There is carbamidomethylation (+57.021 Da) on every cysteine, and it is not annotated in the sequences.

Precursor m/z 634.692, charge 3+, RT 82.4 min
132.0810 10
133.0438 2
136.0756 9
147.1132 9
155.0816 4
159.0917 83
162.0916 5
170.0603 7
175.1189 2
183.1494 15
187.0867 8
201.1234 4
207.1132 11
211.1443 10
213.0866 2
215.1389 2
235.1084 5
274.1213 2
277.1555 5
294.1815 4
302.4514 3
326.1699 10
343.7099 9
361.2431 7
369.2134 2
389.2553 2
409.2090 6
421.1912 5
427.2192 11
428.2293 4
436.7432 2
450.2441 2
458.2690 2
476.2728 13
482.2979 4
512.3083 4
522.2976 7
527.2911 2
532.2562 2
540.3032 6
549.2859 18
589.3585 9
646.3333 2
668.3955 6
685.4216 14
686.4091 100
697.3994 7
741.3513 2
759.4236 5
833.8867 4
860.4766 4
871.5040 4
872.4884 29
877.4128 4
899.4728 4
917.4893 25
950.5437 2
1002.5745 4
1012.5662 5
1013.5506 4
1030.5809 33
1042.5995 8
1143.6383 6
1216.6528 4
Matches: {"KFICPLTGLWPIN(deam)TLK": "very strong, 99%"}
Modified residues: deamidation on N13
Formula: C91H144N20O22S
Calculated mass: 1901.0485 Da
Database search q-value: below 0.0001
From protein: Beta-2-glycoprotein 1 (APOH, P02749)
Organism: Homo sapiens
Peak labels:
  147.1132 y1
  361.2431 y3
  476.2728 y4
  589.3585 y5
  686.4091 y6
  343.7099 y6^2
  872.4884 y7
  436.7432 y7^2
  1042.5995 y9
  1143.6383 y10
  389.2553 b3
  549.2859 b4
  646.3333 b5
  759.4236 b6
  860.4766 b7
  917.4893 b8
  1030.5809 b9
  1216.6528 b10
  458.2690 y4-H2O
  668.3955 y6-H2O
  428.2293 y7-NH3^2
  532.2562 b4-NH3
  899.4728 b8-H2O
  450.2441 b8-H2O^2
  1012.5662 b9-H2O
  1013.5506 b9-NH3
  183.1494 internal PL-CO
  211.1443 internal PL
  215.1389 internal LT
  274.1213 internal IC
  326.1699 internal PIN(deam)
  369.2134 internal PLTG
  421.1912 internal FIC
  427.2192 internal PIN(deam)T
  482.2979 internal PLTGL
  540.3032 internal PIN(deam)TL
  133.0438 immonium C(cam)
  159.0917 immonium W

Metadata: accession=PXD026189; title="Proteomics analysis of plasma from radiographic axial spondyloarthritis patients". Derived from Homo sapiens. Protein cleavage by trypsin. Instrument = Q Exactive HF.